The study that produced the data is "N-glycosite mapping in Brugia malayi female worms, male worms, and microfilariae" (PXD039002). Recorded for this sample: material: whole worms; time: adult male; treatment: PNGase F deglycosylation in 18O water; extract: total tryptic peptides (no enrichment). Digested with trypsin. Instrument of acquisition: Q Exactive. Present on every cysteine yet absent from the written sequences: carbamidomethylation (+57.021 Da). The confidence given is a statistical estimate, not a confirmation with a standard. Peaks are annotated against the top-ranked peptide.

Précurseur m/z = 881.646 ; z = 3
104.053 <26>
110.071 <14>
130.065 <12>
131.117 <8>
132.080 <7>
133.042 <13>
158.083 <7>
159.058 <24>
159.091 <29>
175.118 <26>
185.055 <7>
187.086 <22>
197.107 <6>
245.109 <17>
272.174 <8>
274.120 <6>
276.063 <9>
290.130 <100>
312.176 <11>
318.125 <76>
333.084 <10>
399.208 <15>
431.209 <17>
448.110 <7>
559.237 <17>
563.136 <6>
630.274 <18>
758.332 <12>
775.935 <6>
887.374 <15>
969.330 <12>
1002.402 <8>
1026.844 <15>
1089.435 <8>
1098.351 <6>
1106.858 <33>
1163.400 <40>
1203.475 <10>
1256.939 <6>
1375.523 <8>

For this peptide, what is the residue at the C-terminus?
Arginine, written R.

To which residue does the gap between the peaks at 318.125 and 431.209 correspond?
Gap 113.084: leucine or isoleucine (L/I), residue mass 113.084.

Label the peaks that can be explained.
M immonium = 104.053, H immonium = 110.071, C(cam) immonium = 133.042, W immonium = 159.091, y1 = 175.118, internal LC = 274.120, internal CD = 276.063, a2 = 290.130, y2 = 312.176, b2 = 318.125, internal CDG = 333.084, y3 = 399.208, b3 = 431.209, internal CDGD = 448.110, y4 = 559.237, y5 = 630.274, y6 = 758.332, y20+++ = 775.935, y7 = 887.374, y17++ = 969.330, y8 = 1002.402, y18++ = 1026.844, y9 = 1089.435, y19-NH3++ = 1098.351, y19++ = 1106.858, y20++ = 1163.400, y10 = 1203.475, y12 = 1375.523

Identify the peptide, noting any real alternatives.
MWLCDGDDDCGDNSDEQACSHR
Est. probability: 99%